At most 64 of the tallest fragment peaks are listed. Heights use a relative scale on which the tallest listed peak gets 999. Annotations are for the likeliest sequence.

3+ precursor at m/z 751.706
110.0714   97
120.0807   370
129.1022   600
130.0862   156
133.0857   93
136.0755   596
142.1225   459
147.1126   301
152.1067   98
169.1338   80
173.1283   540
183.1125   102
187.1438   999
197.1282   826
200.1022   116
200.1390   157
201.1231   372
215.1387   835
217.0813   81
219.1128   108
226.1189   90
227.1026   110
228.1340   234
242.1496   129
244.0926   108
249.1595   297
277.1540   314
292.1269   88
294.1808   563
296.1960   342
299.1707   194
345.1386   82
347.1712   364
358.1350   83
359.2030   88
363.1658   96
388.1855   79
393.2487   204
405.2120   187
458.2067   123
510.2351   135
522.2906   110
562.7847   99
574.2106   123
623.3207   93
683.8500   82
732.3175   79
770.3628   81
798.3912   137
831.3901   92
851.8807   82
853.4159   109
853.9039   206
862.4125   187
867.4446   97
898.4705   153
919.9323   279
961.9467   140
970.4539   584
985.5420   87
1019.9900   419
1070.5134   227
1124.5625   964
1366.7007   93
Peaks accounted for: y1+ 147.1126 | y2+ 294.1808 | y3+ 393.2487 | y3++ 197.1282 | y4+ 522.2906 | y7+ 898.4705 | y9+ 1124.5625 | y9++ 562.7847 | y11+ 1366.7007 | y11++ 683.8500 | y13++ 798.3912 | y14++ 862.4125 | y15++ 919.9323 | y16++ 970.4539 | y17++ 1019.9900 | y18++ 1070.5134 | b2+ 215.1387 | y1-H2O+ 129.1022 | y1-NH3+ 130.0862 | y2-NH3+ 277.1540 | y14-H2O++ 853.4159 | y14-NH3++ 853.9039 | y16-NH3++ 961.9467 | b3-H2O+ 296.1960 | a2+ 187.1438 | int TV-CO 173.1283 | int TV-H2O 183.1125 | int TV 201.1231 | int TD 217.0813 | int PE 227.1026 | int DQ 244.0926 | int TDQ 345.1386 | int DQN 358.1350 | int PEFTQE 732.3175 | F immonium 120.0807
ID: ITVTDQNDNKPEFTQEVFK, 99%
Modified residues: none
From protein: Cadherin-1 (CDH1, P12830)
Residues: 250-268
Neutral mass: 2252.096 Da
Residues whose order the peaks leave open: N7-D8, N9-K10, P11-E12, F13-Q15

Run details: Organism of origin: Homo sapiens. Experimental condition: material: urine; clinical group: healthy; extract: protein fraction (ultrafiltration retentate, digested); fraction: fraction 6; method: LC-MS/MS, Q Exactive. Fragmentation was done with HCD.